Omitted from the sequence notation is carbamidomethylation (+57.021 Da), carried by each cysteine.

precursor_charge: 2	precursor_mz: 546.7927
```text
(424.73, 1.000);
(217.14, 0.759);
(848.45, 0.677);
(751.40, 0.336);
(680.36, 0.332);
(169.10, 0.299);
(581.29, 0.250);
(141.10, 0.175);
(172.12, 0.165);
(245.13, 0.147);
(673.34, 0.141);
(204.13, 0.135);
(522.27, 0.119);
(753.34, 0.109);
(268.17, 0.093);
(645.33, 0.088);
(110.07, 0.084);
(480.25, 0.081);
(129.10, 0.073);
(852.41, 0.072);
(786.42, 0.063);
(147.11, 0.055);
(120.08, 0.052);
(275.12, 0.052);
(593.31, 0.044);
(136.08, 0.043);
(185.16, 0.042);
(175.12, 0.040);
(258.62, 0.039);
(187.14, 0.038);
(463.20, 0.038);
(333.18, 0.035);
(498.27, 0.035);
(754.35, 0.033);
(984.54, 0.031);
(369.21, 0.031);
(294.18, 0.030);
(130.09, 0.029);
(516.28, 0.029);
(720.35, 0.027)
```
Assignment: MLPAVTFEGK [very high]
Modified residues: none | Calculated mass: 1091.5685 Da | Precursor error: +2.1 ppm | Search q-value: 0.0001 | Taxon: Mus musculus | Neutral mass: 1091.571 Da
Labelled peaks:
147.11  y(1)
204.13  y(2)
333.18  y(3)
480.25  y(4)
581.29  y(5)
680.36  y(6)
751.40  y(7)
848.45  y(8)
424.73  y(8)++
245.13  b(2)
129.10  y(1)-H2O
130.09  y(1)-NH3
217.14  a(2)
141.10  PA-CO internal
169.10  PA internal
268.17  PAV internal
369.21  PAVT internal
516.28  PAVTF internal
645.33  PAVTFE internal
120.08  immonium F

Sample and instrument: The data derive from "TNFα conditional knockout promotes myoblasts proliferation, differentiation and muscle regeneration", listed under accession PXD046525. The sample was taken from Mus musculus. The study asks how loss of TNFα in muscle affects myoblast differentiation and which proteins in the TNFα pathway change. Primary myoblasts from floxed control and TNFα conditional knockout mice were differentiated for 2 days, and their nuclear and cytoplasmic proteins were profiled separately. Conditions of this sample: material: primary myoblasts; genotype: floxed control (Tnf flox); time: 2 days differentiation; extract: cytoplasmic protein fraction. The enzyme used for digestion was trypsin. Measured on Orbitrap Exploris 480 (HCD).